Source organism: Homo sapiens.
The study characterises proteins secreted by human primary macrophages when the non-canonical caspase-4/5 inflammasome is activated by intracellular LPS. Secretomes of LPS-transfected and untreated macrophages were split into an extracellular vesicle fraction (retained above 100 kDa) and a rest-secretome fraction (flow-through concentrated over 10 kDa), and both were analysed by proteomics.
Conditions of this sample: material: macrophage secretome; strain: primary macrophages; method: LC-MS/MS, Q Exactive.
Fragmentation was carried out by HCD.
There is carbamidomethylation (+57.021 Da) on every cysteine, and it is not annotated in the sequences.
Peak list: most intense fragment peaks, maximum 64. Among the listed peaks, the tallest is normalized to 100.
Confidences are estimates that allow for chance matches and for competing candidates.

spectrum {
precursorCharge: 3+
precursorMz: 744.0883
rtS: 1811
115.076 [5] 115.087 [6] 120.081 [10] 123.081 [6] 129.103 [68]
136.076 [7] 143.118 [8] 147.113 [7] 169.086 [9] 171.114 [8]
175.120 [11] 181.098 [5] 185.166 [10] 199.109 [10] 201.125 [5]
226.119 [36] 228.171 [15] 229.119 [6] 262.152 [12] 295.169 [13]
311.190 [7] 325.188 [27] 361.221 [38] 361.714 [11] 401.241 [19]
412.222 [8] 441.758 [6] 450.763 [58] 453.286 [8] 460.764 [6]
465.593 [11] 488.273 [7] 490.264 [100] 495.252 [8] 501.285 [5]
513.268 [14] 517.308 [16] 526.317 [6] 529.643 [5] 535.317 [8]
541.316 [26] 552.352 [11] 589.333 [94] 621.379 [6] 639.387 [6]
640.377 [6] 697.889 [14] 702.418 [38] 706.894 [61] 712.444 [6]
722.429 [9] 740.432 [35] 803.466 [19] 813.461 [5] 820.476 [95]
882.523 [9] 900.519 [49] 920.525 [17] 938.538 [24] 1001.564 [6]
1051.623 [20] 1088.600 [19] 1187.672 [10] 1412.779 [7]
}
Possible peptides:
- [Acetyl]-RYTKKVPQVSTPTLVEVSR 90%
Modifications: acetylation on the N-terminus; Chemical formula: C99H168N28O30; Theoretical neutral mass: 2229.2481 Da; Explained intensity: 68%; Backbone bonds with an ion: 13 of 18; Taxon: Homo sapiens
Interpreted peaks:
175.12: y1
262.15: y2
361.22: y3
490.26: y4
589.33: y5
295.17: y5++
702.42: y6
803.47: y7
900.52: y8
450.76: y8++
1001.56: y9
501.29: y9++
1088.60: y10
1187.67: y11
1412.78: y13
706.89: y13++
820.48: y15++
441.76: y8-H2O++
697.89: y13-H2O++
401.24: b6-NH3++
171.11: internal TP-CO
181.10: internal TP-H2O
199.11: internal TP
201.13: internal VE-CO
226.12: internal PQ
228.17: internal KV
229.12: internal VE
325.19: internal VPQ
412.22: internal PQVS
453.29: internal KVPQ
513.27: internal PQVST
136.08: Imm-Y